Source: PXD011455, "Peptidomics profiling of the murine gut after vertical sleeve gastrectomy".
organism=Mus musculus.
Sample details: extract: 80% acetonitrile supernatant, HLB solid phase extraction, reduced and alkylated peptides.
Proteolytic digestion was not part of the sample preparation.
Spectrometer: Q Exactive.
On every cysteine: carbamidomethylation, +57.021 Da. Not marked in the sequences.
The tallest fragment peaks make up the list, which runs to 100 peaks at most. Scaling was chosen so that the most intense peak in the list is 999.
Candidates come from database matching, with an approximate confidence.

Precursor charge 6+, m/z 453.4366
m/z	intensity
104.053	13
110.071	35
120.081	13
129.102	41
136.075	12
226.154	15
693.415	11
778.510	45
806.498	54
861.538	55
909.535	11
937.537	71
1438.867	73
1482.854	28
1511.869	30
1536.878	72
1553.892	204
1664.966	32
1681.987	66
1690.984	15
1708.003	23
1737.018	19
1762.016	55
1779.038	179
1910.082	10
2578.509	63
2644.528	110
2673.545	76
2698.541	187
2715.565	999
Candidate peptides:
1) HAKRVTIMPKDIQLARRIRGERA - probable
Elemental formula: C116H207N43O30S | Calculated mass: 2714.5715 Da | Precursor error: +1.6 ppm | Matched intensity: 74% | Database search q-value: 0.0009 | Observed mass: 2714.576 Da | Order not shown by the fragments: A2-T6, I12-A23
Interpreted peaks:
ion	m/z
y12	1438.867
y13	1553.892
y14	1681.987
y15	1779.038
y16	1910.082
y22	2578.509
b6	693.415
b7	806.498
b8	937.537
y13-NH3	1536.878
y14-NH3	1664.966
y15-NH3	1762.016
precursor	2715.565
imm M	104.053
imm H	110.071